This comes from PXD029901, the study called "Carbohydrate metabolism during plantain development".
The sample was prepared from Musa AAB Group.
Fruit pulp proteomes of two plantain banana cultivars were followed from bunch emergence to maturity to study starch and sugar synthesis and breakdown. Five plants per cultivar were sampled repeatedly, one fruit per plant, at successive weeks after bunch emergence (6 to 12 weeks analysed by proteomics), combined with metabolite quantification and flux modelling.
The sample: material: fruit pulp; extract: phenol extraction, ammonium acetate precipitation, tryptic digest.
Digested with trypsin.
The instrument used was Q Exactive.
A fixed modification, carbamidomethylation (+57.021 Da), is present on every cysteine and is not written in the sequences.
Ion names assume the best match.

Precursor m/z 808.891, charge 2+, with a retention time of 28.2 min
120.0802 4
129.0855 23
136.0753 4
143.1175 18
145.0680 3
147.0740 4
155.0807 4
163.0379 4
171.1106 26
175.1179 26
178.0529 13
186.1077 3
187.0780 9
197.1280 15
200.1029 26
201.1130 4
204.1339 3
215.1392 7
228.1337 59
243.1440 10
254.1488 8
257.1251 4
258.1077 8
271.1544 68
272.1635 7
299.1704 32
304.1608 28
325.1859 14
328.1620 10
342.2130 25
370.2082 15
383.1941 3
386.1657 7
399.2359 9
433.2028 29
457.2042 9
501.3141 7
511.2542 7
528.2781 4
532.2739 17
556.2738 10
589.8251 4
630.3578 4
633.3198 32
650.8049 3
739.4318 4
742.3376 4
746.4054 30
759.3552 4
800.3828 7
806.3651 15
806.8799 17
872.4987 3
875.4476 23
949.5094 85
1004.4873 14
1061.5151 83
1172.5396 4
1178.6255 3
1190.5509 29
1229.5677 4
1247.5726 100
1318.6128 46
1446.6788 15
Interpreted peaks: [(175.1179, "y1 +R"), (304.1608, "y2 +E"), (433.2028, "y3 +E"), (532.2739, "y4 +V"), (633.3198, "y5 +T"), (746.4054, "y6 +L"), (875.4476, "y7 +E"), (1004.4873, "y8 +E"), (1061.5151, "y9 +G"), (1190.5509, "y10 +E"), (1247.5726, "y11 +G"), (1318.6128, "y12 +A"), (1446.6788, "y14 +GA"), (759.3552, "y15^2 +A"), (171.1106, "b2 +VA"), (228.1337, "b3 +G"), (299.1704, "b4 +A"), (370.2082, "b5 +A"), (556.2738, "b7 +GE"), (742.3376, "b9 +GE"), (1172.5396, "y10-H2O"), (1229.5677, "y11-H2O"), (650.8049, "y12-H2O^2"), (143.1175, "a2"), (342.2130, "a5"), (528.2781, "a7"), (800.3828, "p-NH3^2"), (197.1280, "int. LT-H2O"), (200.1029, "int. AGA"), (215.1392, "int. LT"), (257.1251, "int. GAAG"), (258.1077, "int. AGE")]
Proposed peptides: {"VAGAAGEGEELTVEER": 0.99}
Mods: none
Monoisotopic mass: 1615.7689 Da
Intensity explained: 67%
Protein match: (wild Malaysian banana) hypothetical protein (GSMUA_33950.1, A0A804JXU8)
Residues: 31-46
Observed mass: 1615.767 Da